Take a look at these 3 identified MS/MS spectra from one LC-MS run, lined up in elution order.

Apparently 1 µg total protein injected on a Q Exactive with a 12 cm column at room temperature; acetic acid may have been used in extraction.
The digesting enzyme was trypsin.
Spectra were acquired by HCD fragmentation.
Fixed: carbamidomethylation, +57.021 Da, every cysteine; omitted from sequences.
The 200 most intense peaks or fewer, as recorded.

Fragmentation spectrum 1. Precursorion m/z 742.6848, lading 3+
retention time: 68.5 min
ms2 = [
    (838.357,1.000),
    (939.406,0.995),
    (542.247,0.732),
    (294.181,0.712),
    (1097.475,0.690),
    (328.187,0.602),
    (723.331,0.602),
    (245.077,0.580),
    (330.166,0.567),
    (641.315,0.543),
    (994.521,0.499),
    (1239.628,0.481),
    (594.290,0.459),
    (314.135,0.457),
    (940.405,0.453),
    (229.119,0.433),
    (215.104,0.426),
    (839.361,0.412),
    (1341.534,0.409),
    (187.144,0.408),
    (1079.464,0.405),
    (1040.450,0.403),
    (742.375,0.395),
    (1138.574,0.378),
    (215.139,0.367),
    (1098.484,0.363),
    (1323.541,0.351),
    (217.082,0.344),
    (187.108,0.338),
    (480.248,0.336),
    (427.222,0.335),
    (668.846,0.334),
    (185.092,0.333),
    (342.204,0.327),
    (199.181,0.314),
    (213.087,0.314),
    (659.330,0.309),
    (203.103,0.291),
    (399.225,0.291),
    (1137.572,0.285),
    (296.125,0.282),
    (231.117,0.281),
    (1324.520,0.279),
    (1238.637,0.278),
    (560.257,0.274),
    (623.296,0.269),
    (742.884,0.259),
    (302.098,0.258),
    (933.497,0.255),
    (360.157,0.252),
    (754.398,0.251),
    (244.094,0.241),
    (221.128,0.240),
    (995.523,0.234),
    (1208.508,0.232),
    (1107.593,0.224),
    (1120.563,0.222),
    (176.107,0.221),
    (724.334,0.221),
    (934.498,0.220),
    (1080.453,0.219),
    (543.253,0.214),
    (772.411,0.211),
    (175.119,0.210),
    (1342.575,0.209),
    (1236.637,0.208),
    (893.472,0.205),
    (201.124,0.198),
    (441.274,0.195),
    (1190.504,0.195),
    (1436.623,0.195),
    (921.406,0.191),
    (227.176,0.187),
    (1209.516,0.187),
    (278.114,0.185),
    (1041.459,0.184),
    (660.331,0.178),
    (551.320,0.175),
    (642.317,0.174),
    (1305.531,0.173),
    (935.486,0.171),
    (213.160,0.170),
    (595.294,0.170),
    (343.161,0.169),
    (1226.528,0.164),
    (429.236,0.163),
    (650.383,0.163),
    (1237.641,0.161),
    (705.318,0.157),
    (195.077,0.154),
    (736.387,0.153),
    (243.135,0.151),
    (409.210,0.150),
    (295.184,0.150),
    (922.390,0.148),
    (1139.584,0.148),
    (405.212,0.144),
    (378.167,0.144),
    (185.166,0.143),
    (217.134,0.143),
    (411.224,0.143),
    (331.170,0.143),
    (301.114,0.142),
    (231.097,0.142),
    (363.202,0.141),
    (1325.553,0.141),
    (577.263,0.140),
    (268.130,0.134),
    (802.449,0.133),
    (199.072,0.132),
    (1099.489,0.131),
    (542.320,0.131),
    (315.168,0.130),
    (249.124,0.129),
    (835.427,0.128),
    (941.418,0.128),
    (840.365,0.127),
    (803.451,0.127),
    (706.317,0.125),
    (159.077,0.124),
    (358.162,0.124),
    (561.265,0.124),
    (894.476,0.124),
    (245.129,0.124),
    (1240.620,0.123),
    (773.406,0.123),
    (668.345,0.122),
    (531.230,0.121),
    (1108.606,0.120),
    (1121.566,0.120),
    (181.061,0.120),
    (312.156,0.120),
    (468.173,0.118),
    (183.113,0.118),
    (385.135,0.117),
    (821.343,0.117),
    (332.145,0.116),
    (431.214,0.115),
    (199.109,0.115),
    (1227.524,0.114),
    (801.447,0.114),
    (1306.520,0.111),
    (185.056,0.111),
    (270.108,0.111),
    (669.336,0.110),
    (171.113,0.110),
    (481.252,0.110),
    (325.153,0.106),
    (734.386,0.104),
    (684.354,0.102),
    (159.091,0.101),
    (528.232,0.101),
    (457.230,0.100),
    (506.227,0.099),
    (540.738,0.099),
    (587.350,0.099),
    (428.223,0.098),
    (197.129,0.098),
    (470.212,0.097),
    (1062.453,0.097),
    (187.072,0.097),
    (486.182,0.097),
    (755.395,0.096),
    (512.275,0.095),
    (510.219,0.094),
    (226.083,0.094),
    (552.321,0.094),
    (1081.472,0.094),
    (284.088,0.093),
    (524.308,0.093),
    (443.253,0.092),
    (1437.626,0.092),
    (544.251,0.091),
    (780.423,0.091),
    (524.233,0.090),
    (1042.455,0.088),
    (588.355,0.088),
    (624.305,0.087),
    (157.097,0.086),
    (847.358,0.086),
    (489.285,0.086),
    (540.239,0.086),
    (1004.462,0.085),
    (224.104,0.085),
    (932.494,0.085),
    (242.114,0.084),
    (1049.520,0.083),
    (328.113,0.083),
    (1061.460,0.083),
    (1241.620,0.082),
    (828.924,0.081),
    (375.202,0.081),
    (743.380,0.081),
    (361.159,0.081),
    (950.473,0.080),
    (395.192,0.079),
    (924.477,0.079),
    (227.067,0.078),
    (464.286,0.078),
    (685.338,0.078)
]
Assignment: ETTLDVLLDEGTTDENGEFK
Conf.: 0.99
Mods: none; Intensity explained: 59%; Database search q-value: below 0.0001
Peak assignments:
838.357  y(7)+
939.406  y(8)+
542.247  b(5)-H2O+
294.181  y(2)+
1097.475  y(10)+
328.187  internal-LDV
723.331  y(6)+
245.077  internal-DE
330.166  internal-TLD
641.315  b(6)-H2O+
594.290  y(5)+
314.135  b(3)-H2O+
940.405  y(8)+ iso1
229.119  internal-LD
215.104  internal-DV
839.361  y(7)+ iso1
1341.534  y(12)+
187.144  internal-TL-CO
1079.464  y(10)-H2O+
1040.450  y(9)+
215.139  internal-TL
1098.484  y(10)+ iso1
1323.541  y(12)-H2O+
217.082  internal-TD
187.108  internal-DV-CO
480.248  y(4)+
427.222  b(4)-H2O+
342.204  internal-LLD
199.181  internal-LL-CO
213.087  b(2)-H2O+
659.330  b(6)+
203.103  a(2)+
1324.520  y(12)-NH3+
560.257  b(5)+
302.098  internal-DEG
754.398  b(7)-H2O+
244.094  internal-EN
1208.508  y(11)-H2O+
724.334  y(6)+ iso1
1080.453  y(10)-NH3+
543.253  b(5)-H2O+ iso1
772.411  b(7)+
201.124  internal-LD-CO
441.274  internal-LDVL
1436.623  y(13)-H2O+
921.406  y(8)-H2O+
227.176  internal-LL
1209.516  y(11)-H2O+ iso1
1041.459  y(9)+ iso1
660.331  b(6)+ iso1
642.317  b(6)-H2O+ iso1
213.160  internal-VL
595.294  y(5)+ iso1
1226.528  y(11)+
429.236  internal-TLDV
705.318  y(6)-H2O+
295.184  y(2)+ iso1
922.390  y(8)-NH3+
405.212  y(3)-H2O+
185.166  internal-VL-CO
331.170  internal-TLD iso1
301.114  internal-ENG
231.097  b(2)+
577.263  y(5)-NH3+
199.072  internal-TD-H2O
1099.489  y(10)+ iso2
840.365  y(7)+ iso2
706.317  y(6)-H2O+ iso1
159.077  internal-GT
358.162  internal-LDE
561.265  b(5)+ iso1
312.156  internal-TLD-H2O
821.343  y(7)-NH3+
332.145  b(3)+
431.214  internal-TTLD
1227.524  y(11)+ iso1
481.252  y(4)+ iso1
540.738  y(10)-H2O++ iso1
428.223  b(4)-H2O+ iso1
197.129  internal-TL-H2O
470.212  y(8)++
187.072  internal-EG
755.395  b(7)-H2O+ iso1
226.083  internal-EN-H2O
284.088  internal-DEG-H2O
1437.626  y(13)-H2O+ iso1
1042.455  y(9)+ iso2
540.239  y(10)-H2O++
227.067  internal-DE-H2O

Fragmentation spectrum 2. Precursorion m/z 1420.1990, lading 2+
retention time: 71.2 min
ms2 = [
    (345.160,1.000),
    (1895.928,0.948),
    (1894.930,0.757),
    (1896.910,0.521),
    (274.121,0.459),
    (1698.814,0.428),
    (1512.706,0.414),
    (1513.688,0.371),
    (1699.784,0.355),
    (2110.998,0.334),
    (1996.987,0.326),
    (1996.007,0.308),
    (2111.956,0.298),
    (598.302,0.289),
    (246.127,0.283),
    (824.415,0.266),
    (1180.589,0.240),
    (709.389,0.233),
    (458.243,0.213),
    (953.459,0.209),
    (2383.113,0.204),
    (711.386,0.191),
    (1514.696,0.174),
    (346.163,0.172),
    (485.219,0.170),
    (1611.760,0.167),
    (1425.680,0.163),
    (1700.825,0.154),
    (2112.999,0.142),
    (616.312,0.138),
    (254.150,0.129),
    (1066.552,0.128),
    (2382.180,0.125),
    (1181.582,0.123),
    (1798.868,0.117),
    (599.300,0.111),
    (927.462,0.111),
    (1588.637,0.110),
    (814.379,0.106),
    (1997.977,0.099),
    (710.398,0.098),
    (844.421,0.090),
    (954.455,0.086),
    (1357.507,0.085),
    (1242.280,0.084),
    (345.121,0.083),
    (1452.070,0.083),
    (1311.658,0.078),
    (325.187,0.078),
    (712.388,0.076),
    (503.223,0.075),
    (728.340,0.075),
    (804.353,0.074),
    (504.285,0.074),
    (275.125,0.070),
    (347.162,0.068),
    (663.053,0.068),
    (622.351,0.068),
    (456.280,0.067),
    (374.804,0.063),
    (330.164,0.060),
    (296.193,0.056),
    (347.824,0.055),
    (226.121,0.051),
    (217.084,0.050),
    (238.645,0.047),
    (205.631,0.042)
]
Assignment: CLALGTIDTPVSVSNMNLEDSTQFVK
Conf.: 0.99
Mods: only the fixed ones; Intensity explained: 65%; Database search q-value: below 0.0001
Peak assignments:
345.160  b(3)+
1895.928  y(17)+ iso1
1894.930  y(17)+
274.121  b(2)+
1698.814  y(15)+
1512.706  y(13)+
2110.998  y(19)+
1996.007  y(18)+
598.302  b(6)-H2O+
246.127  a(2)+
824.415  y(7)+
1180.589  y(10)+
709.389  y(6)+
458.243  b(4)+
953.459  y(8)+
711.386  b(7)-H2O+
346.163  b(3)+ iso1
1611.760  y(14)+
1425.680  y(12)+
2112.999  b(20)-H2O+
616.312  b(6)+
1066.552  y(9)+
2382.180  y(22)+
927.462  b(9)-H2O+
710.398  y(6)+ iso1
844.421  b(8)+
954.455  y(8)+ iso1
712.388  b(7)-H2O+ iso1
504.285  y(4)-NH3+
275.125  b(2)+ iso1
622.351  y(5)+
330.164  internal-TID
217.084  internal-DT

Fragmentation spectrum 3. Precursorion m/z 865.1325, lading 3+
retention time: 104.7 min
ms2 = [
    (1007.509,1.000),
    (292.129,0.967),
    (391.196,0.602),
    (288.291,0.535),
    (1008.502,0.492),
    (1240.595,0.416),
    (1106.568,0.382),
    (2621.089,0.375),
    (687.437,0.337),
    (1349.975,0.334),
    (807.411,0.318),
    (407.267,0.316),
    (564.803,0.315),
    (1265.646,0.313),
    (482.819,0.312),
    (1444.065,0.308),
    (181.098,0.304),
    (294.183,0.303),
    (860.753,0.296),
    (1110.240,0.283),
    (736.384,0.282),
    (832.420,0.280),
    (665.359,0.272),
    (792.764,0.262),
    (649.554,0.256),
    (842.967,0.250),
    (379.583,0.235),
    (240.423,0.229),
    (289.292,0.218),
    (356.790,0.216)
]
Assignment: YQVVVENIVTAIASVAEAAEELFK
Conf.: 0.90
Mods: none; Intensity explained: 43%; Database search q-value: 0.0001
Peak assignments:
1007.509  y(9)+
292.129  b(2)+
391.196  b(3)+
1106.568  y(10)+
807.411  y(7)+
407.267  y(3)+
294.183  y(2)+
736.384  y(6)+
832.420  b(7)+
665.359  y(5)+